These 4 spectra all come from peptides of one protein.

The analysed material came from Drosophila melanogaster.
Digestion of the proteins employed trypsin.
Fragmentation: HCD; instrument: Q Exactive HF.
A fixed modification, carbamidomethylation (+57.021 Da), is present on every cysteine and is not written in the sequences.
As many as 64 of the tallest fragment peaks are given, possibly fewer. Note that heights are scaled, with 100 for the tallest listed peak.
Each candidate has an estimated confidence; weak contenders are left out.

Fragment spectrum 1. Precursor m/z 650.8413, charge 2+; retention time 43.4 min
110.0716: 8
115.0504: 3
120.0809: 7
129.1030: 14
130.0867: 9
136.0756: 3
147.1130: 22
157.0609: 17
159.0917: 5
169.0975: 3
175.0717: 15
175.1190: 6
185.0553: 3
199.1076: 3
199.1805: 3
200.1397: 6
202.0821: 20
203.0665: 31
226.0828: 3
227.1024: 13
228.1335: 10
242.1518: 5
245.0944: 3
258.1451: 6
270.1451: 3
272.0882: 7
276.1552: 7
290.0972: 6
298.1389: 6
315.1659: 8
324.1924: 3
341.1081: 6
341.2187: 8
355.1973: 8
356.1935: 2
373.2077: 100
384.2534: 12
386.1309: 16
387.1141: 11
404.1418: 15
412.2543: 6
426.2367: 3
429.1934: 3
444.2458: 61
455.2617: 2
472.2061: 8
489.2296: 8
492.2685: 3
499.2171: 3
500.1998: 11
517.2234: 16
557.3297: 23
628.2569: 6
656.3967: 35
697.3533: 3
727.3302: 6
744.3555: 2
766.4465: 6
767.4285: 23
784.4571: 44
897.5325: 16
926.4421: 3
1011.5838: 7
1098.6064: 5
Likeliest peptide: SDSNIQVIAPEK
Match probability: 99%
Also possible: none close
Assignments: y1-H2O (129.1030) | y1-NH3 (130.0867) | y1 (147.1130) | int. AP (169.0975) | a2 (175.0717) | b2-H2O (185.0553) | int. PE-CO (199.1076) | int. NI-CO (200.1397) | int. SN (202.0821) | b2 (203.0665) | int. PE (227.1024) | int. NI (228.1335) | int. IQ (242.1518) | y2-H2O (258.1451) | b3-H2O (272.0882) | y2 (276.1552) | b3 (290.0972) | int. APE (298.1389) | int. SNI (315.1659) | int. IQV (341.2187) | y3-H2O (355.1973) | int. NIQ (356.1935) | y3 (373.2077) | b4-H2O (386.1309) | b4-NH3 (387.1141) | b4 (404.1418) | int. QVIA (412.2543) | y4-H2O (426.2367) | y4 (444.2458) | int. NIQV (455.2617) | a5 (489.2296) | b5-H2O (499.2171) | b5-NH3 (500.1998) | b5 (517.2234) | y5 (557.3297) | b6-NH3 (628.2569) | y6 (656.3967) | b7-NH3 (727.3302) | b7 (744.3555) | y7-H2O (766.4465) | y7-NH3 (767.4285) | y7 (784.4571) | y8 (897.5325) | y9 (1011.5838) | y10 (1098.6064)

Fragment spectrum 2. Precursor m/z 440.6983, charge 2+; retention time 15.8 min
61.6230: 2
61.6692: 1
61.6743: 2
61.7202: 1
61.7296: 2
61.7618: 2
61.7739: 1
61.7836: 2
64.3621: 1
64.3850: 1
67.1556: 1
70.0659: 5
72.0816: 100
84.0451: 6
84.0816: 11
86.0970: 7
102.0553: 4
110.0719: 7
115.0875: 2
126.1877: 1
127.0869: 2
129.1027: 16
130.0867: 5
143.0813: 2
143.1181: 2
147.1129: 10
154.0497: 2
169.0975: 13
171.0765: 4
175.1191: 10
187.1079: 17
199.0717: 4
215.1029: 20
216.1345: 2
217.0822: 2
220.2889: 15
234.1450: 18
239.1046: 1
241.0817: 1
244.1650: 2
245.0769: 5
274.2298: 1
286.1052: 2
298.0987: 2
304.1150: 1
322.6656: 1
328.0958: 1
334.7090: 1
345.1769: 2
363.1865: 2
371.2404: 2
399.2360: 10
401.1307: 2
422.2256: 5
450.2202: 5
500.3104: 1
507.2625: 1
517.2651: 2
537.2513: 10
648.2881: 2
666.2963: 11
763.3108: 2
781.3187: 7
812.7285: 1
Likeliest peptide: VDESSESK
Match probability: 99%
Also possible: none close
Assignments: V immonium (72.0816) | E-H2O immonium (84.0451) | K-NH3 immonium (84.0816) | E immonium (102.0553) | y1-H2O (129.1027) | y1-NH3 (130.0867) | y1 (147.1129) | a2 (187.1079) | int. ES-H2O (199.0717) | b2 (215.1029) | y2-H2O (216.1345) | int. ES (217.0822) | y2 (234.1450) | int. DE (245.0769) | int. ESS-H2O (286.1052) | int. ESS (304.1150) | y3-H2O (345.1769) | y3 (363.1865) | y4 (450.2202) | y5 (537.2513) | y6-H2O (648.2881) | y6 (666.2963) | y7-H2O (763.3108) | y7 (781.3187)

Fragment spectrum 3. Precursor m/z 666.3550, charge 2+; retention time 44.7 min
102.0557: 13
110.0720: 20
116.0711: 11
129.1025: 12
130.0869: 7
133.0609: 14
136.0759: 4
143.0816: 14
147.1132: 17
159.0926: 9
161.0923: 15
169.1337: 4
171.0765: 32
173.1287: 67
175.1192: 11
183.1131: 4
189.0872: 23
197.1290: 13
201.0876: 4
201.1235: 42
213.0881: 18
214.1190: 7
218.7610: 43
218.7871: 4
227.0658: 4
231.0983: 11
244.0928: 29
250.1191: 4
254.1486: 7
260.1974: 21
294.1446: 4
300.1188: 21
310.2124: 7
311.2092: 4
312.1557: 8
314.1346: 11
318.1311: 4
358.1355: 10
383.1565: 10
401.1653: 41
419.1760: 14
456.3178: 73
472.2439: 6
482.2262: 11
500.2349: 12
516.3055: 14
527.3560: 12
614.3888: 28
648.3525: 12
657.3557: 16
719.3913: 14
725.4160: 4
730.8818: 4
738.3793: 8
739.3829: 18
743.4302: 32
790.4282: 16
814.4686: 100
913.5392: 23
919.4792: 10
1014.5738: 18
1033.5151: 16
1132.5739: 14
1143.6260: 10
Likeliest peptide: STETVAESAPVLK
Match probability: 99%
Also possible: none close
Assignments: E immonium (102.0557) | y1-H2O (129.1025) | y1-NH3 (130.0869) | y1 (147.1132) | a2 (161.0923) | int. PV-CO (169.1337) | b2-H2O (171.0765) | int. TV-CO (173.1287) | int. TV-H2O (183.1131) | b2 (189.0872) | int. PV (197.1290) | int. AE (201.0876) | int. TV (201.1235) | int. TE-H2O (213.0881) | int. TE (231.0983) | y2 (260.1974) | b3-H2O (300.1188) | int. PVL (310.2124) | b3 (318.1311) | b4-H2O (401.1653) | b4 (419.1760) | y4 (456.3178) | b5-H2O (500.2349) | y5 (527.3560) | y6 (614.3888) | precursor-H2O^2+ (657.3557) | y7-H2O (725.4160) | y7 (743.4302) | y8 (814.4686) | y9 (913.5392) | y11 (1143.6260)

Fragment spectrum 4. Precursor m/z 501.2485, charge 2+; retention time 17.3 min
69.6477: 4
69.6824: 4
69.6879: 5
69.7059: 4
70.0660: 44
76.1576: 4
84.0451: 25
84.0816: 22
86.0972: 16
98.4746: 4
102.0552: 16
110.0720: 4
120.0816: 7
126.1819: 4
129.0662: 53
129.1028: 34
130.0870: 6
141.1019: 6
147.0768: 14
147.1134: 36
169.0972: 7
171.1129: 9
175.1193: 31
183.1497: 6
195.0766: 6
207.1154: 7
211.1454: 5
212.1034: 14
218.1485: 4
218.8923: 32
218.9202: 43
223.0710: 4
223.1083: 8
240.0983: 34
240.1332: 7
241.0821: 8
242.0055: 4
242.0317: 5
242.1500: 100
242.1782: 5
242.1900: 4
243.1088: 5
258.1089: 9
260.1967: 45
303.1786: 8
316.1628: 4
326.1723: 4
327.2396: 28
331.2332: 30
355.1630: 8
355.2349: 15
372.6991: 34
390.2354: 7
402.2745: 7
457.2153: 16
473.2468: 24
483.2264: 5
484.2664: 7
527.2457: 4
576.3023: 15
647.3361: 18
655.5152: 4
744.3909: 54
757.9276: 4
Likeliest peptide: EQPAADTAAK
Match probability: 99%
Also possible: none close
Assignments: P immonium (70.0660) | E-H2O immonium (84.0451) | K-NH3 immonium (84.0816) | a1 (102.0552) | y1-H2O (129.1028) | y1-NH3 (130.0870) | y1 (147.1134) | y2 (218.1485) | b2-H2O (240.0983) | int. PAA (240.1332) | b2-NH3 (241.0821) | b2 (258.1089) | b3 (355.1630) | y8^2+ (372.6991) | y4 (390.2354) | int. PAADTA (527.2457) | y6 (576.3023) | y7 (647.3361) | y8 (744.3909)

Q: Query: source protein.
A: Protein bangles and beads (bnb, P29746).

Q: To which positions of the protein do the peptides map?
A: SDSNIQVIAPEK (256-267), STETVAESAPVLK (302-314), EQPAADTAAK (337-346), VDESSESK (424-431).

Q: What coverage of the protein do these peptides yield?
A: Coverage: 43 of 442 residues, 10%.